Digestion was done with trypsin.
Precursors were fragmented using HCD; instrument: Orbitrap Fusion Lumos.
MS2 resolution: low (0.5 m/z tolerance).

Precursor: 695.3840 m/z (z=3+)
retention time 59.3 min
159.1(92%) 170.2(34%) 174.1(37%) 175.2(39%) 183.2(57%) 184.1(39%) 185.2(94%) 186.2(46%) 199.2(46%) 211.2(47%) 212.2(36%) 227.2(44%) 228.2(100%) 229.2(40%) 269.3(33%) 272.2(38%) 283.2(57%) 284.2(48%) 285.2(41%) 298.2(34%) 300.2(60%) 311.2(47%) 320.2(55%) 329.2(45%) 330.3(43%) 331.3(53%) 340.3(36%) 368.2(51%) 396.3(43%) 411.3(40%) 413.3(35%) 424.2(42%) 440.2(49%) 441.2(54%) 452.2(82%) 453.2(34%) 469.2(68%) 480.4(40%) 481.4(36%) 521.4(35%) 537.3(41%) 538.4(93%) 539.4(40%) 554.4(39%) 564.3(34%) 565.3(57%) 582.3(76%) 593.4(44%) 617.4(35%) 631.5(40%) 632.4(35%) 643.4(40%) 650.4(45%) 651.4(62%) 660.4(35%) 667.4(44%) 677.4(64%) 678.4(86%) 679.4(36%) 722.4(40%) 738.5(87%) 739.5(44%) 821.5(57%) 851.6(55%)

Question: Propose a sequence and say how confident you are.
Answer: SAIHALEVLNNALSLPHER (near certain, 99%)

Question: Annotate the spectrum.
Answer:
175.2	y1
441.2	y3
538.4	y4
651.4	y5
738.5	y6
851.6	y7
159.1	b2
272.2	b3
480.4	b5
593.4	b6
722.4	b7
821.5	b8
617.4	b12^2
539.4	y4+i
739.5	y6+i

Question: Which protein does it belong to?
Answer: Uncharacterized protein (Tb03.27C5.550, Q57ZK7), residues 113 to 131.

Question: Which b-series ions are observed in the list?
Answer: b2, b3, b5, b6, b7, b8 and b12.

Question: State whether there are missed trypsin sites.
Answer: No site was missed.

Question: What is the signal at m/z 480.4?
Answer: Identity of m/z 480.4: b5 - the first 5 residues (SAIHA), charge 1+.